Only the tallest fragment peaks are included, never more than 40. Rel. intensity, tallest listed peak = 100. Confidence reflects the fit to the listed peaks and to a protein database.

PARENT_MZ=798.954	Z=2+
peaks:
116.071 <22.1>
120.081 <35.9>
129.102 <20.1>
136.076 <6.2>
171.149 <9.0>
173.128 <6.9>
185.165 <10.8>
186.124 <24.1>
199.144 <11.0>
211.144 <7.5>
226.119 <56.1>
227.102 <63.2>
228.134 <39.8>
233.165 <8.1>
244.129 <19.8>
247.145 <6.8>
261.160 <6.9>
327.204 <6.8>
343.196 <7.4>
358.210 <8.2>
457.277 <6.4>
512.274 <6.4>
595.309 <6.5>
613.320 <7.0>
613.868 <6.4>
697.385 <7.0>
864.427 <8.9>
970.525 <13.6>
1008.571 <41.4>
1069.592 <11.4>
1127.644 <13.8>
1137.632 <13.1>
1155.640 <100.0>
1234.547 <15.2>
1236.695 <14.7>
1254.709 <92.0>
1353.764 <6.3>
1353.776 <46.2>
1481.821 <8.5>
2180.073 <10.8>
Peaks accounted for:
ion	m/z
y1 +P	116.071
y2 +Q	244.129
y3 +V	343.196
b2 +GK	186.124
b7	697.385
b10 +TPL	1008.571
b11 +F	1155.640
b12 +V	1254.709
b13 +V	1353.776
y2-H2O	226.119
y2-NH3	227.102
b11-H2O	1137.632
b12-H2O	1236.695
a11	1127.644
internal VV-CO	171.149
internal VV	199.144
internal PL	211.144
internal VQ	228.134
internal LF-CO	233.165
internal FV	247.145
internal LF	261.160
internal VVQ	327.204
internal PLF	358.210
internal PLFV	457.277
internal PVSLD	512.274
internal PVSLDT	613.320
Imm-F	120.081
Rank 1: GKPVSLDTPLFVVQP
Match confidence: 99%
Modified residues: none | Molecular formula: C75H121N17O21 | Calculated mass: 1595.8923 Da | Cleavages seen: 7 of 14 | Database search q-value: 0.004 | Measured neutral mass: 1595.893 Da | Specificity: one end was not made by the enzyme | Order taken from the database: G1-K2, P3-D7, T8-L10

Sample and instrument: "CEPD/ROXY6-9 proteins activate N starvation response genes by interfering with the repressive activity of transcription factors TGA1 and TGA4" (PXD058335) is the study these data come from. The sample derives from Arabidopsis thaliana. Sample details: strain: Col-0; material: root; treatment: biotin 150 µM, 1 h; extract: streptavidin pull-down of biotinylated proteins. Proteins were digested with trypsin. These spectra were measured on Q Exactive HF. Fragment peaks have been charge-reduced to 1+ wherever their charge could be determined.